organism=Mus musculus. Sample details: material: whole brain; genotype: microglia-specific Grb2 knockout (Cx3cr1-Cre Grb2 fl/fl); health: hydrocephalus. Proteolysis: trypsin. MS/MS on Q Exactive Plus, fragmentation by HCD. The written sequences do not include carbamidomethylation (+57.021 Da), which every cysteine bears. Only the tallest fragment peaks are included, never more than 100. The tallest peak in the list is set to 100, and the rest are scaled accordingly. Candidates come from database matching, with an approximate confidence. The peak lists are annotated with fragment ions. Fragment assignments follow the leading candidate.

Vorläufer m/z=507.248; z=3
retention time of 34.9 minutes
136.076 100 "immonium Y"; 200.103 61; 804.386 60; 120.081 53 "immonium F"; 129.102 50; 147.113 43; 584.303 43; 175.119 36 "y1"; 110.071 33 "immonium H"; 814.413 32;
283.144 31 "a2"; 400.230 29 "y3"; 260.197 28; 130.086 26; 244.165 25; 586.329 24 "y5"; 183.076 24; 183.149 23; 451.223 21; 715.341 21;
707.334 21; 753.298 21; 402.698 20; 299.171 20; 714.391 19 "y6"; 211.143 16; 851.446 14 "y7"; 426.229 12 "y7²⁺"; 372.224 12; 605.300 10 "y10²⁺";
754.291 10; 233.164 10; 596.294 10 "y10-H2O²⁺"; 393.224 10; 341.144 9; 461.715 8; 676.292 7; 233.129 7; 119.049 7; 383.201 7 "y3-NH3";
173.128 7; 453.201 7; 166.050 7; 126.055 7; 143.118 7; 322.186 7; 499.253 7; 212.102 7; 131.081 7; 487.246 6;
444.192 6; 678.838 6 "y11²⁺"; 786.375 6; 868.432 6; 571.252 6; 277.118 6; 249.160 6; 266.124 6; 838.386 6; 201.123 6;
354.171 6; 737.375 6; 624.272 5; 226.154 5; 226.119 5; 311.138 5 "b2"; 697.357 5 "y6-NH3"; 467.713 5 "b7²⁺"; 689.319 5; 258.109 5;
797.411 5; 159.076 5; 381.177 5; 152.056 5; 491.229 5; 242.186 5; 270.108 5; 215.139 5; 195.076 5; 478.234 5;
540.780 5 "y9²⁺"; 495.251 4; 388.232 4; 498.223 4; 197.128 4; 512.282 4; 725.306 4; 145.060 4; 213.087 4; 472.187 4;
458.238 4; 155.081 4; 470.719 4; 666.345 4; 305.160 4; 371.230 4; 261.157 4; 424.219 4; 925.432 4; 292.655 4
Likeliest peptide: YFETQHQSVPQR, probability 0.99
Matched intensity: 31%